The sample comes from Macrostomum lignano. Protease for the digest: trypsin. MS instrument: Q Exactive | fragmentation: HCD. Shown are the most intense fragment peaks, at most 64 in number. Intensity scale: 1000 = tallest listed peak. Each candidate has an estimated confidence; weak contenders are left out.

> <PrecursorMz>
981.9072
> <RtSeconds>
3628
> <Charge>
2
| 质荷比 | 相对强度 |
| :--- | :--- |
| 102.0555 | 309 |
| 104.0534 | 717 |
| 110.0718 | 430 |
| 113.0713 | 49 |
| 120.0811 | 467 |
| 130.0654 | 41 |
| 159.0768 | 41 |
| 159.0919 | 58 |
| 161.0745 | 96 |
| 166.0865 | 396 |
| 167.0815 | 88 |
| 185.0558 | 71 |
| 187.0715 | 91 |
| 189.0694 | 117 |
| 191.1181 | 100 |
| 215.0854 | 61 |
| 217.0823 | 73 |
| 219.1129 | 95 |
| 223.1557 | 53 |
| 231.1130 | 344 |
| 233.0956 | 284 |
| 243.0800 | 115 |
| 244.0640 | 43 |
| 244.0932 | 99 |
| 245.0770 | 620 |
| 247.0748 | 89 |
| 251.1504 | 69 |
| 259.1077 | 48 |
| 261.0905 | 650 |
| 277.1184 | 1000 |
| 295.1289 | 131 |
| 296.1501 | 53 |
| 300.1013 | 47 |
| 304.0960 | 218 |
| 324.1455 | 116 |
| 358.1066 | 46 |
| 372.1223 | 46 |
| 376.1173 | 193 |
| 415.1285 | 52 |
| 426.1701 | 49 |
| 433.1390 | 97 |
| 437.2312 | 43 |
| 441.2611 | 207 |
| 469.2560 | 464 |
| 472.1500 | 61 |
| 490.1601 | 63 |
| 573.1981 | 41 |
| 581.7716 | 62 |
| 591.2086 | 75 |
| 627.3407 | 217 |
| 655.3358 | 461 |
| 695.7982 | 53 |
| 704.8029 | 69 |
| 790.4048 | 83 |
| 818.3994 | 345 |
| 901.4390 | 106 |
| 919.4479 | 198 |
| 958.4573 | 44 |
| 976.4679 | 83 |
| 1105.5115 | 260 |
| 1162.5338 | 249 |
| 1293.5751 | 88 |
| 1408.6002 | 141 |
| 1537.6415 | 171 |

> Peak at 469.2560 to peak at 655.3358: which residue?
The gap comes to 186.0798. The residue that fits is tryptophan (W), residue mass 186.0793.

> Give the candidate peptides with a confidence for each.
AFLHWYTGEGMDEMEF
Match probability: 99%

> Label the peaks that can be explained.
  166.0865 y(1)
  295.1289 y(2)
  426.1701 y(3)
  219.1129 b(2)
  469.2560 b(4)
  655.3358 b(5)
  818.3994 b(6)
  919.4479 b(7)
  976.4679 b(8)
  1105.5115 b(9)
  1162.5338 b(10)
  581.7716 b(10)++
  1293.5751 b(11)
  1408.6002 b(12)
  704.8029 b(12)++
  1537.6415 b(13)
  277.1184 y(2)-H2O
  901.4390 b(7)-H2O
  958.4573 b(8)-H2O
  695.7982 b(12)-H2O++
  191.1181 a(2)
  441.2611 a(4)
  627.3407 a(5)
  790.4048 a(6)
  159.0768 int. TG
  161.0745 int. GM-CO
  187.0715 int. GE
  189.0694 int. GM
  217.0823 int. DE-CO
  223.1557 int. LH-CO
  233.0956 int. EM-CO
  243.0800 int. EM-H2O
  244.0932 int. GEG
  245.0770 int. DE
  247.0748 int. MD
  251.1504 int. LH
  261.0905 int. EM
  296.1501 int. HW-CO
  304.0960 int. GMD
  324.1455 int. HW
  358.1066 int. MDE-H2O
  376.1173 int. MDE
  433.1390 int. EGMD
  437.2312 int. LHW
  102.0555 immonium E
  104.0534 immonium M
  110.0718 immonium H
  120.0811 immonium F
  159.0919 immonium W

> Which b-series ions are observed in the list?
b2, b4, b5, b6, b7, b8, b9, b10, b11, b12 and b13.

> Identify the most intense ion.
m/z 277.1184 represents y(2)-H2O, namely the last 2 residues (EF), charge 1+ after loss of water.